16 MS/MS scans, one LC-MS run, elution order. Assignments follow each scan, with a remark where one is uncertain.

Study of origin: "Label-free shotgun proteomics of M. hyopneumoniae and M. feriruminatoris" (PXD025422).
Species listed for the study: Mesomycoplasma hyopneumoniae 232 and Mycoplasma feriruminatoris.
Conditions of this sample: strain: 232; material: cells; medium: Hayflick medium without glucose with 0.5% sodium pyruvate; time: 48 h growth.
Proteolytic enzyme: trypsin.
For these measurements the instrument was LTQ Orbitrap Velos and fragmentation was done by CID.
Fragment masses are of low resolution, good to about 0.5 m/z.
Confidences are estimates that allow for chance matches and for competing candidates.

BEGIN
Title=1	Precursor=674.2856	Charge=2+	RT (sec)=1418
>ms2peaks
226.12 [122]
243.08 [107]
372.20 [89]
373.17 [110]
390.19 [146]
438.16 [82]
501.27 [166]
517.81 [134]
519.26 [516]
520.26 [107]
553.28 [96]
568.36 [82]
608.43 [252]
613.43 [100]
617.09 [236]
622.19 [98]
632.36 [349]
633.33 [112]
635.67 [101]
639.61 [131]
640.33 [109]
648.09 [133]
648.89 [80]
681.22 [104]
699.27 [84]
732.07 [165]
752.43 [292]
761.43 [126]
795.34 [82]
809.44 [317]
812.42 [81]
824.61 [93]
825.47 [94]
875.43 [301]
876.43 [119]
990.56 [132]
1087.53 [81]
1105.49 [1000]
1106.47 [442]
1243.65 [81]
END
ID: NQN(+0.98)DNEIEQDK - 98%
Modified residues: deamidation on N3
Formula: C52H82N16O26
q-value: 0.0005
Peaks accounted for: [(226.12, "b2-NH3"), (243.08, "b2"), (372.20, "y3-H2O or y6-H2O++"), (373.17, "y3-NH3"), (390.19, "y3"), (438.16, "y7++"), (501.27, "y4-H2O"), (519.26, "y4"), (520.26, "y4 13C"), (553.28, "y9++"), (608.43, "y10-H2O++"), (632.36, "y5"), (633.33, "y5 13C"), (699.27, "b6-NH3"), (761.43, "y6"), (812.42, "b7-NH3"), (875.43, "y7"), (876.43, "y7 13C"), (990.56, "y8"), (1087.53, "y9-H2O"), (1105.49, "y9"), (1106.47, "y9 13C")]

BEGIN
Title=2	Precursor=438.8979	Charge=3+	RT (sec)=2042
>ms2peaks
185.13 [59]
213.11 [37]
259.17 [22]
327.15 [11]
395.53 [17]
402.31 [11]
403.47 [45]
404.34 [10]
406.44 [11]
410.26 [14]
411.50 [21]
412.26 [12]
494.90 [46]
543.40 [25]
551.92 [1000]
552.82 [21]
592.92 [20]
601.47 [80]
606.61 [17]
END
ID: LVNINEN(+0.98)DRAR - 65%; else LVNIN(+0.98)ENDRAR - 30%
Too few site-determining ions to place the modification firmly.
Peaks accounted for (best match): [(185.13, "a2"), (213.11, "b2"), (259.17, "y4++"), (494.90, "y8++"), (551.92, "y9++"), (601.47, "y10++")]

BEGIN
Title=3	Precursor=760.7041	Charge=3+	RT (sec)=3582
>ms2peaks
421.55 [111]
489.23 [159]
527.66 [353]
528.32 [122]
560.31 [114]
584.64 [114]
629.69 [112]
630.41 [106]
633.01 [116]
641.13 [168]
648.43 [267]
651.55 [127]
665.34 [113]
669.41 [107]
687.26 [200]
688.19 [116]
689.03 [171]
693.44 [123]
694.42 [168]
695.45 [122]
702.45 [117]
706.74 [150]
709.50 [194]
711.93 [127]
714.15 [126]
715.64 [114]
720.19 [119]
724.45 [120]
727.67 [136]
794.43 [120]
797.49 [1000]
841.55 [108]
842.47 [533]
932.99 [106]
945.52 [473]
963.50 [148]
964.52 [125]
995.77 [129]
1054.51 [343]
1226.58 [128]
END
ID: TTTSPAQSPIQNPDPN(+0.98)QIDVR - 80%; else TTTSPAQSPIQNPDPNQ(+0.98)IDVR - 5%
Too few site-determining ions to place the modification firmly.
Peaks accounted for (best match): [(527.66, "y9++"), (584.64, "y10++"), (630.41, "y5"), (669.41, "b7-H2O"), (687.26, "b7"), (688.19, "b7 13C"), (720.19, "b14++"), (797.49, "y14++"), (842.47, "y7"), (945.52, "y17++"), (1054.51, "y9"), (1226.58, "b12")]

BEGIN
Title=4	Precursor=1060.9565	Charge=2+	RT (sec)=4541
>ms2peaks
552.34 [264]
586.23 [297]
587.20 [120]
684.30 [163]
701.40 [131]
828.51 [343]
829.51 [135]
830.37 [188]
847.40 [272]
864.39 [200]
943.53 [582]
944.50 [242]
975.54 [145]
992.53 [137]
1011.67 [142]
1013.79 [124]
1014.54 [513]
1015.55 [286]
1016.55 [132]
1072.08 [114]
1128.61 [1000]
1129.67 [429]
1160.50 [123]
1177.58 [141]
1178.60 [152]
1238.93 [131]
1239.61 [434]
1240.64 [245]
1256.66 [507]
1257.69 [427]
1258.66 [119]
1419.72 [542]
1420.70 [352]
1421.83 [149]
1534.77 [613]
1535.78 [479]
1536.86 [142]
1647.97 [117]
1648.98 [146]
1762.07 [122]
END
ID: DNENLDYQNADFEYEIK via the M+1 peak - 95%
Modified residues: none
Formula: C92H130N22O36
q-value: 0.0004
Peaks accounted for: [(552.34, "y4"), (586.23, "b5"), (587.20, "b5 13C"), (684.30, "b6-NH3"), (701.40, "b6"), (828.51, "y6"), (829.51, "y6 13C"), (847.40, "b7-NH3"), (864.39, "b7"), (943.53, "y7"), (944.50, "y7 13C"), (975.54, "b8-NH3"), (992.53, "b8"), (1014.54, "y8"), (1015.55, "y8 13C"), (1128.61, "y9"), (1129.67, "y9 13C"), (1160.50, "b10-NH3"), (1177.58, "b10"), (1239.61, "y10-NH3"), (1240.64, "y10-NH3 13C"), (1256.66, "y10"), (1257.69, "y10 13C"), (1419.72, "y11"), (1420.70, "y11 13C"), (1534.77, "y12"), (1535.78, "y12 13C"), (1647.97, "y13"), (1648.98, "y13 13C")]

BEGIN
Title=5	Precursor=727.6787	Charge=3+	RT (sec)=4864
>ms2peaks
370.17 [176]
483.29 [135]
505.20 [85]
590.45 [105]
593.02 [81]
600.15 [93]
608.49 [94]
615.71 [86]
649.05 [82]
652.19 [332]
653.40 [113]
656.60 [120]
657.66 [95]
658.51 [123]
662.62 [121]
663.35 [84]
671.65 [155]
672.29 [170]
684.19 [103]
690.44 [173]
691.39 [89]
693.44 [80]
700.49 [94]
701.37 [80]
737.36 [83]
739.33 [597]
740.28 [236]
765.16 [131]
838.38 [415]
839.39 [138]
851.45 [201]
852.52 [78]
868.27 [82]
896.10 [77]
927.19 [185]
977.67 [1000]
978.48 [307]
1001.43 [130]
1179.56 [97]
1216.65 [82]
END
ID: LITGSDKYDWYVSFDNEK via the M+1 peak - 90%
Modified residues: none
Formula: C100H142N22O33
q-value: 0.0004
Peaks accounted for: [(370.17, "y6++"), (505.20, "y4"), (590.45, "b10++"), (652.19, "y5"), (672.29, "b11++"), (739.33, "y6"), (740.28, "y6 13C"), (765.16, "b13++"), (838.38, "y7"), (839.39, "y7 13C"), (896.10, "b15++"), (927.19, "y15++"), (977.67, "y16++"), (1001.43, "y8"), (1179.56, "b10")]

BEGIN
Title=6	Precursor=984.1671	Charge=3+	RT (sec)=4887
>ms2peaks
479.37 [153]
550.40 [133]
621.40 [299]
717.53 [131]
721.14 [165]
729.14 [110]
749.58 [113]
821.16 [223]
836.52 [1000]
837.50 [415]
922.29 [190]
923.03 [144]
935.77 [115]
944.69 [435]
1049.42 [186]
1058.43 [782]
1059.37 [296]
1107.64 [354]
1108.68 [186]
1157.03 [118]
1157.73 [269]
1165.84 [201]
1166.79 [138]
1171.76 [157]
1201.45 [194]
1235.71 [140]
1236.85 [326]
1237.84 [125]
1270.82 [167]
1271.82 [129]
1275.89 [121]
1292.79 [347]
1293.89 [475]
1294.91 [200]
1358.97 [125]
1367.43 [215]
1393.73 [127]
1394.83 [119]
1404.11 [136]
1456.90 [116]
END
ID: VPNAPHESLLVIDATTGQN(+0.98)GVSQAANFAK - 95%
Modified residues: deamidation on N19
Formula: C128H204N36O44
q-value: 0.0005
Peaks accounted for: [(479.37, "y4 or b5"), (550.40, "y5"), (621.40, "y6"), (729.14, "b14++"), (749.58, "y7"), (821.16, "b16-H2O++"), (836.52, "y8"), (837.50, "y8 13C"), (1058.43, "b21++"), (1107.64, "y11"), (1108.68, "y11 13C"), (1157.73, "b11"), (1165.84, "b23++"), (1201.45, "b24++"), (1235.71, "y12"), (1236.85, "y24++ or b25++"), (1270.82, "b12"), (1271.82, "b12 13C"), (1292.79, "y13"), (1293.89, "b26++"), (1367.43, "b27++"), (1393.73, "y14"), (1394.83, "y14 13C"), (1456.90, "b14")]

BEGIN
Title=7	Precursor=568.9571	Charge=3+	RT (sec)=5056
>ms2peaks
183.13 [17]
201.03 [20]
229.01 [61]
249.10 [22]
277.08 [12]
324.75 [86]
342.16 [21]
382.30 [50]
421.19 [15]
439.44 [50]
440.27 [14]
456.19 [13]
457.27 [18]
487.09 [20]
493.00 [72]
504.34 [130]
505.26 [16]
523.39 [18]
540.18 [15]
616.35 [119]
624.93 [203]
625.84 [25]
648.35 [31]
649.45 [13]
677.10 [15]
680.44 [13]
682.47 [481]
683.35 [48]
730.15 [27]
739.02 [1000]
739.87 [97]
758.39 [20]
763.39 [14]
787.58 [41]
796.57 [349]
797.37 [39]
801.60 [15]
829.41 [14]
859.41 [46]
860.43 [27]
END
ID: LDLN(+0.98)QIEDDGIFRR - 95%
Modified residues: deamidation on N4
Formula: C73H117N21O26
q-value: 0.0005
Peaks accounted for: [(229.01, "b2"), (324.75, "y5++"), (342.16, "b3"), (382.30, "y6++"), (493.00, "y12+++"), (504.34, "y8++"), (624.93, "y10++"), (648.35, "y5"), (649.45, "y5 13C"), (682.47, "y11++"), (739.02, "y12++"), (787.58, "y13-H2O++"), (796.57, "y13++")]

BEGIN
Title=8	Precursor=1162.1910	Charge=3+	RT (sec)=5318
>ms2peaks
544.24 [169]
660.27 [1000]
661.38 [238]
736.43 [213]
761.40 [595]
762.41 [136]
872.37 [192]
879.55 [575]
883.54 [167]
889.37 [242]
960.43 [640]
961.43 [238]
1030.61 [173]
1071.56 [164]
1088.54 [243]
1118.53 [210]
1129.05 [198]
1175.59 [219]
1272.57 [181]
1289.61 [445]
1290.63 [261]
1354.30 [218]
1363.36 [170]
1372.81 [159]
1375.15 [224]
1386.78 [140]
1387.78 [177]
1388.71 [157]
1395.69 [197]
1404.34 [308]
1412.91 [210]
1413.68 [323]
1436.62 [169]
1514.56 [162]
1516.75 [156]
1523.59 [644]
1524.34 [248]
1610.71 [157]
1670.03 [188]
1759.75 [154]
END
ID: FYKPTVFFGNWENENSSM(+15.99)NSQAQTPTWEK via the M+1 peak - 45%; else FYKPTVFFGNWENEN(+0.98)SSM(+15.99)NSQAQTPTWEK - 25%; else FYKPTVFFGNWEN(+0.98)ENSSM(+15.99)NSQAQTPTWEK - 15%; else FYKPTVFFGN(+0.98)WENENSSM(+15.99)NSQAQTPTWEK - 5%
Deamidation and a 13C precursor both add about 1 Da.
Peaks accounted for (best match): [(544.24, "b9++"), (660.27, "y5"), (661.38, "y5 13C"), (736.43, "b6"), (761.40, "y6"), (762.41, "y6 13C"), (872.37, "y7-NH3"), (883.54, "b7"), (889.37, "y7"), (960.43, "y8"), (961.43, "y8 13C"), (1030.61, "b8"), (1071.56, "y9-NH3"), (1088.54, "y9"), (1175.59, "y10"), (1272.57, "y11-NH3"), (1289.61, "y11"), (1290.63, "y11 13C"), (1387.78, "b11"), (1388.71, "b11 13C"), (1412.91, "b24++"), (1436.62, "y12"), (1516.75, "b12"), (1523.59, "y13"), (1610.71, "y14"), (1759.75, "b14")]

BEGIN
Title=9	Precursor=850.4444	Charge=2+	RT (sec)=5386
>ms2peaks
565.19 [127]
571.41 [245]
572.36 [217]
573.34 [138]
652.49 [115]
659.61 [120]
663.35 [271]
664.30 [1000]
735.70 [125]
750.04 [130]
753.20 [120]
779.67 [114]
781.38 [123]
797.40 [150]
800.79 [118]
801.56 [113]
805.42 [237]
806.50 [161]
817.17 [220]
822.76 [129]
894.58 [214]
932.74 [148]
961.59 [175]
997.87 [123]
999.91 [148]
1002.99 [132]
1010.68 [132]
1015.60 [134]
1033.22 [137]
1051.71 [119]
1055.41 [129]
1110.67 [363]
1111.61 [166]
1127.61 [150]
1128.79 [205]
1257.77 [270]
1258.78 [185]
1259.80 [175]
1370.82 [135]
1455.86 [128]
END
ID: KAEIFTDIEFFNPK via the M+1 peak - 99%
Modified residues: none
Formula: C81H119N17O23
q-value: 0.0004
Peaks accounted for: [(571.41, "b5-H2O"), (652.49, "y5"), (781.38, "y6"), (805.42, "b7"), (894.58, "y7"), (1110.67, "y9"), (1111.61, "y9 13C"), (1257.77, "y10"), (1258.78, "y10 13C"), (1370.82, "y11"), (1455.86, "b12")]

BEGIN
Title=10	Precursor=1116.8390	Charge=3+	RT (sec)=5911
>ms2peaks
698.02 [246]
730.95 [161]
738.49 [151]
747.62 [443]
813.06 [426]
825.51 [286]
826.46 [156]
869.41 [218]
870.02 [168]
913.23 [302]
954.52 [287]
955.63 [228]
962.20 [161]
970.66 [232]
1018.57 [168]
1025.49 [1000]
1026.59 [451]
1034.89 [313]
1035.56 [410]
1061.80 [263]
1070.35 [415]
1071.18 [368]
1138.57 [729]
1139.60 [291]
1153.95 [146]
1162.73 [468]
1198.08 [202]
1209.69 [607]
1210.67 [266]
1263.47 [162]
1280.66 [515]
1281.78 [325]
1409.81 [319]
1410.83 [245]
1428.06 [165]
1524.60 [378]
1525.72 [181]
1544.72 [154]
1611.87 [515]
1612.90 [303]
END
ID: NYGPEAHEHPDFVMLSN(+0.98)EAAIAESLEYASR - 80%
Peaks accounted for: [(698.02, "b12++"), (738.49, "y6"), (747.62, "b13++"), (813.06, "b14++"), (825.51, "y7"), (826.46, "y7 13C"), (869.41, "b15++"), (913.23, "b16++"), (954.52, "y8"), (970.66, "b17++"), (1018.57, "b9-NH3 or y28-H2O+++"), (1025.49, "y9"), (1026.59, "y9 13C"), (1034.89, "b18++"), (1035.56, "b9"), (1061.80, "b19-H2O++"), (1070.35, "b19++"), (1138.57, "y10"), (1139.60, "y10 13C"), (1153.95, "b21-H2O++ or b21-NH3++"), (1162.73, "b21++"), (1198.08, "b22++"), (1209.69, "y11"), (1210.67, "y11 13C"), (1280.66, "y12"), (1281.78, "y12 13C"), (1409.81, "y13"), (1410.83, "y13 13C"), (1524.60, "y14"), (1525.72, "y14 13C"), (1611.87, "y15"), (1612.90, "y15 13C")]

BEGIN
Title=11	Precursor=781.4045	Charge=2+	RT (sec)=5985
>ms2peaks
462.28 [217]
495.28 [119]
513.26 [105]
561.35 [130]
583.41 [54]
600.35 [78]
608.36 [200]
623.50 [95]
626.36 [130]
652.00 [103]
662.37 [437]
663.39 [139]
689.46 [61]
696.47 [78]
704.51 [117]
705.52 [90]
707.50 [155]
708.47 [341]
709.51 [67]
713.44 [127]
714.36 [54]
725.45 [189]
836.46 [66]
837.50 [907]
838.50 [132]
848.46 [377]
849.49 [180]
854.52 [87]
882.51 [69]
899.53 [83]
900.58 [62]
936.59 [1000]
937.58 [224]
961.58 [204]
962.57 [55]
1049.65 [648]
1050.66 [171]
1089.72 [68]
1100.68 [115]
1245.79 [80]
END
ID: SGN(+0.98)GPVLVEFVTWR - 98%
Modified residues: deamidation on N3
Formula: C72H108N18O21
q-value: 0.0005
Peaks accounted for: [(462.28, "y3"), (495.28, "b6-H2O"), (513.26, "b6"), (561.35, "y4"), (608.36, "b7-H2O"), (623.50, "y10++"), (626.36, "b7"), (652.00, "y11++"), (707.50, "b8-H2O"), (708.47, "y5"), (725.45, "b8"), (836.46, "b9-H2O"), (837.50, "y6"), (838.50, "y6 13C"), (854.52, "b9"), (936.59, "y7"), (937.58, "y7 13C"), (1049.65, "y8"), (1050.66, "y8 13C"), (1100.68, "b11"), (1245.79, "y10")]

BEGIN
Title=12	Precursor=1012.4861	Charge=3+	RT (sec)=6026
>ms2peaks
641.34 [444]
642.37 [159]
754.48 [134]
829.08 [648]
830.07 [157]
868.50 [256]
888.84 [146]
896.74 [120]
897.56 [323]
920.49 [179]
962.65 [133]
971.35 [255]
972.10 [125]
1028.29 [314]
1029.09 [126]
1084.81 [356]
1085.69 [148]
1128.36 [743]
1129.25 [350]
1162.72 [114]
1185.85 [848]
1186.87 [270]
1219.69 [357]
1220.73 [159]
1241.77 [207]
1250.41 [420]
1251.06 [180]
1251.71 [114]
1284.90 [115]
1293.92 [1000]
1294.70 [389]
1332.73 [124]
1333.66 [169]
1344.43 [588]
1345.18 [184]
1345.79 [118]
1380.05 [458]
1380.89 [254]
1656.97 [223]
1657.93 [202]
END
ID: EFATSEDSINFHPGAVLGFFNIGGSHQR via the M+1 peak - 80%; else EFATSEDSIN(+0.98)FHPGAVLGFFNIGGSHQR - 15%
Deamidation and a 13C precursor both add about 1 Da.
Peaks accounted for (best match): [(641.34, "y6"), (642.37, "y6 13C"), (754.48, "y7"), (829.08, "y16++"), (868.50, "y8"), (896.74, "y25+++"), (897.56, "y17++"), (920.49, "y26+++"), (971.35, "y18++"), (1028.29, "y19++"), (1084.81, "y20++"), (1128.36, "y21++"), (1162.72, "y10"), (1185.85, "y22++"), (1219.69, "y11"), (1220.73, "y11 13C"), (1250.41, "y23++"), (1284.90, "y24-H2O++"), (1293.92, "y24++"), (1332.73, "y12"), (1344.43, "y25++"), (1380.05, "y26++"), (1656.97, "y16"), (1657.93, "y16 13C")]

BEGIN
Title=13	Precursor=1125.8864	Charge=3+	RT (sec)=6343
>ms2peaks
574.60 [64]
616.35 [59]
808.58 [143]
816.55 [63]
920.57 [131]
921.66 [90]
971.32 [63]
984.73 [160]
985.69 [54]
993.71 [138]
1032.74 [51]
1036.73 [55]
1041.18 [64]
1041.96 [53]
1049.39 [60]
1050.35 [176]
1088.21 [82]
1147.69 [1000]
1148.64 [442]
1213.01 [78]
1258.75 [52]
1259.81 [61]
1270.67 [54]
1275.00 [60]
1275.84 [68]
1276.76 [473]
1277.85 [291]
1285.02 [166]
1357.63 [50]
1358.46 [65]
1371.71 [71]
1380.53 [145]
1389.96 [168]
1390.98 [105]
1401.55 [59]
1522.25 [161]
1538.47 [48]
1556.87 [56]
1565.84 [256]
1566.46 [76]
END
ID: FLQNLGYDSPFSKEETEIEPEIFSQLSAR via the M+1 peak - 70%; else FLQN(+0.98)LGYDSPFSKEETEIEPEIFSQLSAR - 15%
Deamidation and a 13C precursor both add about 1 Da.
Peaks accounted for (best match): [(616.35, "b5"), (808.58, "y7"), (984.73, "b17-H2O++"), (993.71, "b17++"), (1032.74, "y9-H2O"), (1041.18, "b18-H2O++"), (1050.35, "b18++"), (1147.69, "y10"), (1148.64, "y10 13C"), (1213.01, "y21++"), (1258.75, "y11-H2O"), (1259.81, "y11-NH3"), (1276.76, "y11"), (1277.85, "y11 13C"), (1357.63, "b23++"), (1380.53, "y24++"), (1389.96, "y12"), (1390.98, "y12 13C"), (1401.55, "b24++")]

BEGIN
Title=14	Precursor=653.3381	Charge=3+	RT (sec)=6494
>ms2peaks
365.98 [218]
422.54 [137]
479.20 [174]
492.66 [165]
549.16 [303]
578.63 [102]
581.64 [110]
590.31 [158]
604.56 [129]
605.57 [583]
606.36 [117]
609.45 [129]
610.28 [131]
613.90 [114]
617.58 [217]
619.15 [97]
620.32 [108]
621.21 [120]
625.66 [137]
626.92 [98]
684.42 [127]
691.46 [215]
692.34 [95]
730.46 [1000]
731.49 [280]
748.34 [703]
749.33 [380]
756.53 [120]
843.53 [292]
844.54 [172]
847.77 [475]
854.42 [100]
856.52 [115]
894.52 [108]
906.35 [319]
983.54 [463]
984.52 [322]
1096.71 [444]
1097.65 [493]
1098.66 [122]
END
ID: VPFLYSFELLGTNDDVK via the M+1 peak - 99%
Modified residues: none
Formula: C92H137N19O28
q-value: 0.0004
Peaks accounted for: [(549.16, "b9++"), (590.31, "y5"), (605.57, "b10++"), (620.32, "b5"), (684.42, "b12++"), (691.46, "y6"), (692.34, "y6 13C"), (748.34, "y7"), (749.33, "y7 13C"), (854.42, "b7"), (856.52, "b15++"), (906.35, "b16++"), (983.54, "b8"), (984.52, "b8 13C"), (1096.71, "b9")]

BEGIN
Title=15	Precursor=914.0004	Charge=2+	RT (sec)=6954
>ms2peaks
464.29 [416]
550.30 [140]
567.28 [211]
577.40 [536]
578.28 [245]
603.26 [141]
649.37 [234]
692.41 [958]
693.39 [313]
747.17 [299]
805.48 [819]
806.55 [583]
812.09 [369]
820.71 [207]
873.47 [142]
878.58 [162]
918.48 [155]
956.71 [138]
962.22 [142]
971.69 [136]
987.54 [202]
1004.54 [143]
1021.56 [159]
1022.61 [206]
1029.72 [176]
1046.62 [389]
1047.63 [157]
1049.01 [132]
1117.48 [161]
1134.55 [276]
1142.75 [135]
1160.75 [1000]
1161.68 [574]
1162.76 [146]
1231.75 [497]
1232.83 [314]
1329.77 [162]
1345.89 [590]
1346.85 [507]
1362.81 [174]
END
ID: VSFFNANQIIDLGIFK via the M+1 peak - 99%
Modified residues: none
Formula: C87H132N20O23
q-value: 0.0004
Peaks accounted for: [(464.29, "y4"), (567.28, "a5"), (577.40, "y5"), (649.37, "b6-NH3"), (692.41, "y6"), (693.39, "y6 13C"), (747.17, "y13++"), (805.48, "y7"), (820.71, "y14++"), (918.48, "y8"), (1004.54, "b9-NH3"), (1021.56, "b9"), (1046.62, "y9"), (1047.63, "y9 13C"), (1134.55, "b10"), (1142.75, "y10-H2O"), (1160.75, "y10"), (1161.68, "y10 13C"), (1231.75, "y11"), (1232.83, "y11 13C"), (1345.89, "y12"), (1346.85, "y12 13C"), (1362.81, "b12")]

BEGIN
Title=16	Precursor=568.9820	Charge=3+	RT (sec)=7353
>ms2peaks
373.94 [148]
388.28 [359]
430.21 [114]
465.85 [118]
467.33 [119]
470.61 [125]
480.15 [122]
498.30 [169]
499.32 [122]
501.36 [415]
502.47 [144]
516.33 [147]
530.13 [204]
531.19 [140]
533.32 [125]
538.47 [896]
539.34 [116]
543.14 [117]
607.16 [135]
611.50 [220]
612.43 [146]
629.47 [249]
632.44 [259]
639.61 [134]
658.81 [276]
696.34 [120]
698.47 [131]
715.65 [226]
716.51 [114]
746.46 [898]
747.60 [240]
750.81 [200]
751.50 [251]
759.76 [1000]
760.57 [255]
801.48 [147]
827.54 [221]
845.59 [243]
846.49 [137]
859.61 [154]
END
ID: SVSELISEINMLIQK via the M+1 peak - 99%
Modified residues: none
Formula: C74H130N18O25S
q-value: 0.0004
Peaks accounted for: [(373.94, "y6++"), (388.28, "y3"), (498.30, "b5-H2O"), (501.36, "y4"), (502.47, "y4 13C"), (516.33, "b5"), (538.47, "y9++"), (629.47, "b6"), (632.44, "y5"), (658.81, "b12++"), (698.47, "b7-H2O"), (715.65, "b13++"), (746.46, "y6"), (747.60, "y6 13C"), (759.76, "y13++"), (859.61, "y7")]